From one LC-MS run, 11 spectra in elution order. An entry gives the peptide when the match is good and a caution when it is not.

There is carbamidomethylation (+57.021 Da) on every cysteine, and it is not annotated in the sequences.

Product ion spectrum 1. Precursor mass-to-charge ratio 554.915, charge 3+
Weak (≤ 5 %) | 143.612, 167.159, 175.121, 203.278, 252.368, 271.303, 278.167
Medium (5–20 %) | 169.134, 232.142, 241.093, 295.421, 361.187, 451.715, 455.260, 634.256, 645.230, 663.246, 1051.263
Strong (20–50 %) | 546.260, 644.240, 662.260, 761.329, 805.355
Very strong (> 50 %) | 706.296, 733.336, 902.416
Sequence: REECSVPVCGQEGR
Conf.: near certain, 99%
Mods: only the fixed ones; Monoisotopic mass: 1661.7250 Da; Backbone bonds with an ion: 8 of 13
Explained peaks: 706.296 -> y6, 902.416 -> y8, 733.336 -> a6, 761.329 -> b6, 662.260 -> b5, 644.240 -> b5-H2O, 546.260 -> y5, 805.355 -> y7, 451.715 -> y8^2+, 645.230 -> b5-NH3, 361.187 -> y3, 232.142 -> y2, 175.121 -> y1

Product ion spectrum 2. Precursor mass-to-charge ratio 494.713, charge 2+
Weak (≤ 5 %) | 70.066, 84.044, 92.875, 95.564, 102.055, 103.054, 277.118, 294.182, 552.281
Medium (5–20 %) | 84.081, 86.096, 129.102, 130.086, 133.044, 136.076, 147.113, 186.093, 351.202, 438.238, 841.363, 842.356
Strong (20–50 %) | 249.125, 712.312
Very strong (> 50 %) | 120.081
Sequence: FECNSGFK
Conf.: near certain, 99%
Mods: only the fixed ones; Monoisotopic mass: 987.4120 Da; Backbone bonds with an ion: 7 of 7
Explained peaks: 120.081 -> Imm-F, 249.125 -> a2, 712.312 -> y6, 841.363 -> y7, 438.238 -> y4, 147.113 -> y1, 129.102 -> y1-H2O, 130.086 -> y1-NH3, 351.202 -> y3, 133.044 -> Imm-C(cam), 84.081 -> Imm-K-NH3, 277.118 -> b2, 552.281 -> y5, 102.055 -> Imm-E, 294.182 -> y2, 84.044 -> Imm-E-H2O

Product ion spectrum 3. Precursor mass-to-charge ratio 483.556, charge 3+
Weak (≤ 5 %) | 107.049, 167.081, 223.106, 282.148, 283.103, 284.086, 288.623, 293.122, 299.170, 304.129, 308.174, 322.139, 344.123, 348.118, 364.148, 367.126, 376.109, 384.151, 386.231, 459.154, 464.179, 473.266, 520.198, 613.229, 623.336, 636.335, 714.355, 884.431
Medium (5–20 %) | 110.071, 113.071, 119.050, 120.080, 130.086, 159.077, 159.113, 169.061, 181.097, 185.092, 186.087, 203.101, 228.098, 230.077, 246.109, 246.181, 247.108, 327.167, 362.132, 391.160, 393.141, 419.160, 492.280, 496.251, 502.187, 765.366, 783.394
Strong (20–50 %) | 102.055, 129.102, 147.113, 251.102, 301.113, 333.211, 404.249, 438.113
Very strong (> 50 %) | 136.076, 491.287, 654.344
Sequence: ANDYTTEYSASVK
Conf.: near certain, 99%
Mods: none; Monoisotopic mass: 1447.6467 Da; Backbone bonds with an ion: 11 of 12
Explained peaks: 136.076 -> Imm-Y, 654.344 -> y6, 491.287 -> y5, 147.113 -> y1, 404.249 -> y4, 129.102 -> y1-H2O, 301.113 -> b3, 251.102 -> internal YS, 333.211 -> y3, 102.055 -> Imm-E, 130.086 -> y1-NH3, 246.181 -> y2, 230.077 -> internal ND, 228.098 -> internal SAS-H2O, 186.087 -> b2, 783.394 -> y7, 159.077 -> internal SA, 169.061 -> b2-NH3, 765.366 -> y7-H2O, 393.141 -> internal NDY, 246.109 -> internal SAS, 185.092 -> internal TT-H2O, 203.101 -> internal TT, 884.431 -> y8, 304.129 -> internal YSA-H2O, 464.179 -> b4, 473.266 -> y5-H2O, 223.106 -> internal YS-CO, 636.335 -> y6-H2O, 284.086 -> b3-NH3, 322.139 -> internal YSA, 283.103 -> b3-H2O

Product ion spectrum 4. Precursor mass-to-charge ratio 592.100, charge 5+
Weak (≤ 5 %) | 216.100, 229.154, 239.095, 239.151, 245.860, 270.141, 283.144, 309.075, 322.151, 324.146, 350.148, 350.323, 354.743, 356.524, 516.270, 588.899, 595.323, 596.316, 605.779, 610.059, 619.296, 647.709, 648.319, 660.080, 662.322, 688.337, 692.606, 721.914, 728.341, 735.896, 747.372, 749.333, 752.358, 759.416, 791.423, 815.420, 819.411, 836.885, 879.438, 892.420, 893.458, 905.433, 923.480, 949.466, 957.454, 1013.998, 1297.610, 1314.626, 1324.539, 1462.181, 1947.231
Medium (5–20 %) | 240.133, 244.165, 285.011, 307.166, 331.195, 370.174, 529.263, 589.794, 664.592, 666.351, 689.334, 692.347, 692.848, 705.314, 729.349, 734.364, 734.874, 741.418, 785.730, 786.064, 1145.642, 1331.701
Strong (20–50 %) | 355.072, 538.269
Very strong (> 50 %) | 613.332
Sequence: SSQSLVHSNGNTYLHWYLQKPGQSPK
Conf.: very likely, 90%
Mods: none; Monoisotopic mass: 2955.4628 Da; Backbone bonds with an ion: 11 of 25
Explained peaks: 613.332 -> y6, 307.166 -> y6^2+, 734.874 -> y12^2+, 741.418 -> y7, 786.064 -> y20^3+ 13C, 244.165 -> y2, 666.351 -> y11^2+, 1145.642 -> y10, 785.730 -> y20^3+, 1331.701 -> y11, 331.195 -> y3, 595.323 -> y6-H2O, 516.270 -> y5, 923.480 -> y15^2+, 791.423 -> y13^2+

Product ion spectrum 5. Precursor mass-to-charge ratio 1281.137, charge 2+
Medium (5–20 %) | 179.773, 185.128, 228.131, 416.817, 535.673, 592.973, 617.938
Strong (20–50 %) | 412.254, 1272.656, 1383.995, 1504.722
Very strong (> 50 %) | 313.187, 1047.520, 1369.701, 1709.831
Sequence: AIQVYYNPDQPPKPGMIDSATQK
Conf.: very likely, 90%
Mods: none; Monoisotopic mass: 2560.2632 Da; Backbone bonds with an ion: 7 of 22
Explained peaks: 1369.701 -> y13, 1047.520 -> y10, 313.187 -> b3, 1709.831 -> y16, 412.254 -> b4, 1272.656 -> y12, 185.128 -> b2

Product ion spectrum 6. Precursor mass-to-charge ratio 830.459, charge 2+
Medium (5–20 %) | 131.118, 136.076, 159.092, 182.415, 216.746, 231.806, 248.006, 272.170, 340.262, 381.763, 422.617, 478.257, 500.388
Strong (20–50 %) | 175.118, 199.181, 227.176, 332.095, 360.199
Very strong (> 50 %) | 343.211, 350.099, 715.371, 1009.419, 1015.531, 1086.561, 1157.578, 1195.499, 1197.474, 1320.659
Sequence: LLIYAASNVESGVPAR
Conf.: near certain, 99%
Mods: none; Monoisotopic mass: 1658.8992 Da; Backbone bonds with an ion: 8 of 15
Explained peaks: 1157.578 -> y12, 1086.561 -> y11, 1015.531 -> y10, 1320.659 -> y13, 343.211 -> y3, 715.371 -> y7, 199.181 -> a2, 227.176 -> b2, 175.118 -> y1, 136.076 -> Imm-Y, 340.262 -> b3

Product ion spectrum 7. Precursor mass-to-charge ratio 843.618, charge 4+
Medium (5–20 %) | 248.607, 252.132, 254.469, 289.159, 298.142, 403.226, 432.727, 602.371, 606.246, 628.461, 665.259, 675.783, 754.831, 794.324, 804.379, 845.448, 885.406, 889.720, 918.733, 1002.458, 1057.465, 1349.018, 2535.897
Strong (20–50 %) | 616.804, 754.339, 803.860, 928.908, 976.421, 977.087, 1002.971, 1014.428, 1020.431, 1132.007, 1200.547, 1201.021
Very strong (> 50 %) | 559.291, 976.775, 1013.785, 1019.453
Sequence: DSIESSSHEHGTTFSYVCDDGFRIPEENR
Conf.: very likely, 90%
Mods: only the fixed ones; Monoisotopic mass: 3370.4433 Da; Backbone bonds with an ion: 12 of 28
Explained peaks: 559.291 -> y9^2+, 1019.453 -> y26^3+, 1200.547 -> y20^2+, 1132.007 -> y19^2+, 928.908 -> y15^2+, 803.860 -> y13^2+, 976.421 -> y25^3+, 616.804 -> y10^2+, 754.339 -> y12^2+, 298.142 -> b3-H2O, 1002.458 -> y16^2+, 885.406 -> y14^2+, 675.783 -> b13-H2O^2+, 289.159 -> y2

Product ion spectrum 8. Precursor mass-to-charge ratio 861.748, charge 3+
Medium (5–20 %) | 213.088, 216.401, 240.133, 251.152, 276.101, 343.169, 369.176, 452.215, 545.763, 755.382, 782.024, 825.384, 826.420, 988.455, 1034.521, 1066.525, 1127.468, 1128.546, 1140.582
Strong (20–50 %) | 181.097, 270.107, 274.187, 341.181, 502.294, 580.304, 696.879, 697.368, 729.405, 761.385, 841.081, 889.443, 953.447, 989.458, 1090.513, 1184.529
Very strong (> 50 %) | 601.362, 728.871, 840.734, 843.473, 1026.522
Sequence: (-17.03)-QKPDGVFQEDGPVIHQEM(+15.99)IGGFR
Conf.: very likely, 90%
Mods: cyclisation to pyroglutamate on the N-terminus and oxidation on M18; Monoisotopic mass: 2582.2224 Da; Backbone bonds with an ion: 9 of 22
Explained peaks: 728.871 -> y13^2+, 696.879 -> y13-CH4SO^2+, 1090.513 -> y9, 341.181 -> internal KPD, 270.107 -> internal PDG, 953.447 -> y8, 1184.529 -> b11, 452.215 -> b4, 369.176 -> internal PDGV, 240.133 -> b2, 755.382 -> b7, 988.455 -> y17^2+, 825.384 -> y7, 545.763 -> y9^2+, 1034.521 -> y19-CH4SO^2+, 1066.525 -> y19^2+

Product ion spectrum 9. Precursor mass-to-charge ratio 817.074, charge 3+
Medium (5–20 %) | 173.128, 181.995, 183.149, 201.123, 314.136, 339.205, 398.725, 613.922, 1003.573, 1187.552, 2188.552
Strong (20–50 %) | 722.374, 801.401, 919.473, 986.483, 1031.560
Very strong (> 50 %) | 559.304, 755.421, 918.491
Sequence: RLEWVAYISSGGGSTYYPDTVK
Conf.: very likely, 90%
Mods: none; Monoisotopic mass: 2448.1961 Da; Backbone bonds with an ion: 7 of 21
Explained peaks: 918.491 -> b7, 755.421 -> b6, 559.304 -> y5, 722.374 -> y6, 986.483 -> y8, 1031.560 -> b8, 1187.552 -> y11, 1003.573 -> a8, 201.123 -> internal IS, 173.128 -> internal IS-CO, 314.136 -> internal PDT

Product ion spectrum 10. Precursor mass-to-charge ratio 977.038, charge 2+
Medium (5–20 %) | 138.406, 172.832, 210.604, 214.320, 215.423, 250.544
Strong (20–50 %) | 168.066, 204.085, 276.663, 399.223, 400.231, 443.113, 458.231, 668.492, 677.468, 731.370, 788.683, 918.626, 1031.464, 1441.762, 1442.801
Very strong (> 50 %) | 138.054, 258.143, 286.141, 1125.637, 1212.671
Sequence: GDILLTQSPAILSVSPGER
Conf.: very likely, 90%
Mods: none; Monoisotopic mass: 1952.0579 Da; Backbone bonds with an ion: 7 of 18
Explained peaks: 286.141 -> b3, 258.143 -> a3, 1125.637 -> y11, 1212.671 -> y12, 399.223 -> b4, 731.370 -> y7, 1441.762 -> y14, 458.231 -> y4

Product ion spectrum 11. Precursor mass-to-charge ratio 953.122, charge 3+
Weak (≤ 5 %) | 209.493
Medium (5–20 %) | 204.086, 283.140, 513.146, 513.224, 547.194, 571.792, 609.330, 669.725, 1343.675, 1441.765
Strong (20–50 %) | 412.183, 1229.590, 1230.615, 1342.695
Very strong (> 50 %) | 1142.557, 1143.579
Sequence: ETTDTEQTPGQEVVLSPGTFMSVTFR
Conf.: toss-up, 60%
Explained peaks: 1142.557 -> y10, 1229.590 -> y11, 1342.695 -> y12, 412.183 -> internal PGQE, 609.330 -> y5, 1441.765 -> y13, 571.792 -> y10^2+, 283.140 -> internal PGQ

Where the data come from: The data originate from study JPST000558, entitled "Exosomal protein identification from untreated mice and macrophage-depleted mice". Species: Mus musculus. The sample: material: plasma-derived exosomes; treatment: untreated. Protease: trypsin. These spectra were measured on Q Exactive.